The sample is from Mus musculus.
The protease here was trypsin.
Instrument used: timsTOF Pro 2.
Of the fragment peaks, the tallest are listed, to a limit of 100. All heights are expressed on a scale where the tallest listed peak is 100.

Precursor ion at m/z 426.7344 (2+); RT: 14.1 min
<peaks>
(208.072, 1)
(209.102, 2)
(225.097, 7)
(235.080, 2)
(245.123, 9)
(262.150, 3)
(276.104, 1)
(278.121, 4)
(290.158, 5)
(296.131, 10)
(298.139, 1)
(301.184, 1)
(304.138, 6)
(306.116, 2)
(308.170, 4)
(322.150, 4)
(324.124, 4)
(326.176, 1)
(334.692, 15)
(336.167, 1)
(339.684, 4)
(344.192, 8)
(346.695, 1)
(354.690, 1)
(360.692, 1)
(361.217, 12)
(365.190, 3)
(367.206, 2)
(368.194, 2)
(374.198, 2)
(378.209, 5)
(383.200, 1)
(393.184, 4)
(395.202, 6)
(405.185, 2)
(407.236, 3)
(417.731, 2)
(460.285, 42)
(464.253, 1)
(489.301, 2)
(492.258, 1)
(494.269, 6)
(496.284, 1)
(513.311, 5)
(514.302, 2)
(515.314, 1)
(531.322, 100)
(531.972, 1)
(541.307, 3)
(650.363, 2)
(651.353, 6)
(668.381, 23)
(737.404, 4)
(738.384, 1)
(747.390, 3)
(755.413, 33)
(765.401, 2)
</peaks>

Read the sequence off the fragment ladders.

The precursor sits at m/z 426.7344 with charge 2+, so the neutral mass is 851.454 Da.

y series, C-terminal end first, starting from the mass of water plus a proton (19.018):
y2 262.150: +243.132 = a gap that fits D + K, or R + S (order open)
y3 361.217: +99.067 = V
y4 460.285: +99.068 = V
y5 531.322: +71.037 = A
y6 668.381: +137.059 = H
y7 755.413: +87.032 = S
Difference between MH+ and the last y ion: 97.05 = P

Stepping through the b ions from the N-terminus, beginning from a proton (1.007):
b(n) 322.150: +321.143 = unidentified residues
b(n) 393.184: +71.034 = A
b(n) 492.258: +99.074 = V
The whole peptide (MH+ - H2O) lies 342.19 above the last b ion, matching a gap that fits R + W (order open)

Sequence with mass gaps: PSHAVV<gap 243.132>.

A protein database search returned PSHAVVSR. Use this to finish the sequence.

243.132: SR, 243.133 by calculation
Peptide mass: 851.461 Da (calculated).

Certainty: 0.99
Matched peaks:
- internal-HA, 209.102
- internal-SH, 225.097
- y2-17, 245.123
- y2, 262.150
- internal-SHA-18, 278.121
- internal-SHA, 296.131
- b3-18, 304.138
- internal-HAV, 308.170
- b3, 322.150
- y6-17(2+), 326.176
- y6(2+), 334.692
- b7(2+), 339.684
- y3-17, 344.192
- y3, 361.217
- a4, 365.190
- y7(2+), 378.209
- b4, 393.184
- internal-SHAV, 395.202
- internal-HAVV, 407.236
- precursor-18(2+), 417.731
- y4, 460.285
- b5, 492.258
- y5-18, 513.311
- y5-17, 514.302
- y5, 531.322
- y6-18, 650.363
- y6-17, 651.353
- y6, 668.381
- y7-18, 737.404
- y7-17, 738.384
- y7, 755.413